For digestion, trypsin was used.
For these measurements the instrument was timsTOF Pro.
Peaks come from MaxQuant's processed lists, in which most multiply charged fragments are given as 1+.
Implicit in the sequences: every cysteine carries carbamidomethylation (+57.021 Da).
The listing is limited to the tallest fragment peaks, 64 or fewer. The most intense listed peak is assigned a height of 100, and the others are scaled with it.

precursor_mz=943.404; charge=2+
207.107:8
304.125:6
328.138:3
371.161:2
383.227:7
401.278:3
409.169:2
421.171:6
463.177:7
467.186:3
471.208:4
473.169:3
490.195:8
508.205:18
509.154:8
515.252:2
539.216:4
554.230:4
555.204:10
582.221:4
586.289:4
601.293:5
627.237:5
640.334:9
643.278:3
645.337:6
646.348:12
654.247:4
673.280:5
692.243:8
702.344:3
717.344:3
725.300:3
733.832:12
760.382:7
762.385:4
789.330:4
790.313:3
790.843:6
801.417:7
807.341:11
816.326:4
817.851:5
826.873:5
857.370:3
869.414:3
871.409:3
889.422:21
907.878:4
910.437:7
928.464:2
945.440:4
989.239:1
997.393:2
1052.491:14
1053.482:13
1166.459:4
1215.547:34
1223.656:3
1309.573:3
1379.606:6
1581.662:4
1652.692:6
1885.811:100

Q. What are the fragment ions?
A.
760.382 y7
889.422 y8 +E
1052.491 y9 +Y
1215.547 y10 +Y
790.843 y13 2+ +DSY
907.878 y15 2+ +YA
421.171 b4
508.205 b5 +S
997.393 b8 +YYY
871.409 y8-H2O
817.851 y14-NH3 2+
490.195 b5-H2O
816.326 b7-H2O
1885.811 prec

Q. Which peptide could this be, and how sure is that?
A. AYADSYYYEDGGMKPR - confident, 99%

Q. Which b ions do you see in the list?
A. b4, b5 and b8.